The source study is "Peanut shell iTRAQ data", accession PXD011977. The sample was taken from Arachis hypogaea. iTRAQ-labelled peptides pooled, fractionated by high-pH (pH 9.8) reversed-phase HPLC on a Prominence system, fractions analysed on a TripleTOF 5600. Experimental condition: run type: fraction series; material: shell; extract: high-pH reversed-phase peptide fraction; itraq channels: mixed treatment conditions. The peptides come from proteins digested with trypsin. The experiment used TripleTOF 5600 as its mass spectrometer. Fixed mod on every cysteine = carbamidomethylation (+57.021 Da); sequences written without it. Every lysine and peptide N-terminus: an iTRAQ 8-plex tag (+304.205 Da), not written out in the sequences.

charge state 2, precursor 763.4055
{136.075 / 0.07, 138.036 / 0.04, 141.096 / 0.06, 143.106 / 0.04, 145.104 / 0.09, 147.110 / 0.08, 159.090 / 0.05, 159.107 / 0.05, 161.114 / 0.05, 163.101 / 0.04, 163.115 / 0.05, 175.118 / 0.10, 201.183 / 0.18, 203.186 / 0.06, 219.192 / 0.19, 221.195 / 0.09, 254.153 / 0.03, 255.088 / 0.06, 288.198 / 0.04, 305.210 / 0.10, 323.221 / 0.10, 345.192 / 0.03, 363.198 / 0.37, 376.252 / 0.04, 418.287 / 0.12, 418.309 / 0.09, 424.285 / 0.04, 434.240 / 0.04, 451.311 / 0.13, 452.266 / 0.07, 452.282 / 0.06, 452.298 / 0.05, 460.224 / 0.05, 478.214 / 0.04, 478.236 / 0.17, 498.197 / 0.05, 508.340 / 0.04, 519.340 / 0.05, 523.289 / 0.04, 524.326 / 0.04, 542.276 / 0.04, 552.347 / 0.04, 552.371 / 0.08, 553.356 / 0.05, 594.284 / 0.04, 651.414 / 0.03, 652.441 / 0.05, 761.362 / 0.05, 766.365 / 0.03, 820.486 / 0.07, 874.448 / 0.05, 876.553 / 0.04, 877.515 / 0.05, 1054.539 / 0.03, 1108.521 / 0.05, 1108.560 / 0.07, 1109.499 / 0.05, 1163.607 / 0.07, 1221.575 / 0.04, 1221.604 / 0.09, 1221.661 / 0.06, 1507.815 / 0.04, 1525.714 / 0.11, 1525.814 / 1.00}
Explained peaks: y1+ +R at 175.12; y3+ +TS at 363.20; y10+ at 1108.52; b2+ +LT at 519.34; b5+ +GLM at 820.49; b8+ +LDN[Deamidated] at 1163.61; parent+ at 1525.81; cleaved tag at 305.21
Candidates:
1. LTGLMLDN[Deamidated]TSR 0.55
2. another sequence or form 0.45